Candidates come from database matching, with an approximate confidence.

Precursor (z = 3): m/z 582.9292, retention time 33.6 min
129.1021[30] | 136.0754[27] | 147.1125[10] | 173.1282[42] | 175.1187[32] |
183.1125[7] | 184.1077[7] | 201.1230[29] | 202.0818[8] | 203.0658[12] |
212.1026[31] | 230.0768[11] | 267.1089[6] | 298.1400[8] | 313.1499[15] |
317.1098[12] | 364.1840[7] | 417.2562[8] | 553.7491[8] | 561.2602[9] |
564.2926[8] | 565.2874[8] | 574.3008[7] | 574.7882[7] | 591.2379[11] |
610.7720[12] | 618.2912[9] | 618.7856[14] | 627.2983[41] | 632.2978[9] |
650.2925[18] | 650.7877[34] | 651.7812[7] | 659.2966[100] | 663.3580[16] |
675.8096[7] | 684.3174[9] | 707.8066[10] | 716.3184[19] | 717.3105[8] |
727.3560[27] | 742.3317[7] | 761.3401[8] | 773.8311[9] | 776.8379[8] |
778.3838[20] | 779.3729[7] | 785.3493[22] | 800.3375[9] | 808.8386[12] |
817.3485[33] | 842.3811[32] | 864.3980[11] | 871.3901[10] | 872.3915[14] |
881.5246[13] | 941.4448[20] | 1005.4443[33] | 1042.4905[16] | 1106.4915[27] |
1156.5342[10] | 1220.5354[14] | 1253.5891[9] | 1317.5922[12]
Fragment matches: {"y1+": 175.1187, "y3+": 417.2562, "y4+": 564.2926, "y5+": 727.3560, "y5++": 364.1840, "y6+": 842.3811, "y7+": 1005.4443, "y8+": 1106.4915, "y8++": 553.7491, "y9+": 1220.5354, "y9++": 610.7720, "y10+": 1317.5922, "y10++": 659.2966, "y11++": 716.3184, "y12++": 773.8311, "y13++": 817.3485, "b2+": 201.1230, "b7+": 742.3317, "y5-CH4SO+": 663.3580, "y6-CH4SO+": 778.3838, "y7-CH4SO+": 941.4448, "y8-CH4SO+": 1042.4905, "y9-CH4SO+": 1156.5342, "y10-CH4SO+": 1253.5891, "y10-CH4SO++": 627.2983, "y10-H2O++": 650.2925, "y10-NH3++": 650.7877, "y11-CH4SO++": 684.3174, "y11-NH3++": 707.8066, "y13-CH4SO++": 785.3493, "y13-NH3++": 808.8386, "b2-H2O+": 183.1125, "b3-H2O+": 298.1400, "a2+": 173.1282, "NP-CO internal": 184.1077, "DN-CO internal": 202.0818, "SD internal": 203.0658, "NP internal": 212.1026, "DN internal": 230.0768, "PNT internal": 313.1499, "SDN internal": 317.1098, "PNTYD internal": 591.2379, "immonium Y": 136.0754}
Leading candidate: ISDNPNTYDYM[+15.9949]NKR
Confidence: very high
Runners-up: none
PTMs: oxidation on M11
Monoisotopic mass: 1745.7679 Da
Share of listed intensity explained: 80%
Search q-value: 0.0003

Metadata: Proteolysis: trypsin. Recorded with HCD fragmentation (instrument: Orbitrap Fusion).